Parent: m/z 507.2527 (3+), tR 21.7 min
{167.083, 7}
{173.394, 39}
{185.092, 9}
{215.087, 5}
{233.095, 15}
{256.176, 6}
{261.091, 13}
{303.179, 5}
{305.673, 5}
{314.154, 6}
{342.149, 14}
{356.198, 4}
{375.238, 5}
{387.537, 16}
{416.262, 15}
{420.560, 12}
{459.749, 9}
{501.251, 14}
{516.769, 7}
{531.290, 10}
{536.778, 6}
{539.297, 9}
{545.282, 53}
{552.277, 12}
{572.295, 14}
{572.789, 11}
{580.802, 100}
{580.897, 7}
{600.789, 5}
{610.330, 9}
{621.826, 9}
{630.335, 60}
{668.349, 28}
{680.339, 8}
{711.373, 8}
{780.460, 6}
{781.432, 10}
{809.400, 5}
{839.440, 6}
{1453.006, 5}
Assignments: 233.095 is a2; 261.091 is b2; 303.179 is y3; 342.149 is b3-H2O; 387.537 is y11+++; 416.262 is y4; 420.560 is y12+++; 459.749 is y8++; 501.251 is parent-H2O+++; 516.769 is y9++; 531.290 is y5; 545.282 is y10++; 580.802 is y11++; 621.826 is y12-NH3++; 630.335 is y12++; 668.349 is y6; 781.432 is y7
Candidates, best first:
1. EMVAGNHLHDIGRA (0.99)
Mods: none
Chemical formula: C63H102N22O20S
Theoretical neutral mass: 1518.7361 Da
Intensity explained: 67%
Cleavages seen: 10 of 13
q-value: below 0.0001
Taxon: Ferrimicrobium acidiphilum
Measured neutral mass: 1518.736 Da
Specificity: one end was not made by the enzyme

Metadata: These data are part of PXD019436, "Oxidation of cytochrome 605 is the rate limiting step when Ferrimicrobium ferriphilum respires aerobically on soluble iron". Taxon: Ferrimicrobium acidiphilum DSM 19497. Protease: trypsin. Fragmentation by HCD; spectra measured on Orbitrap Fusion.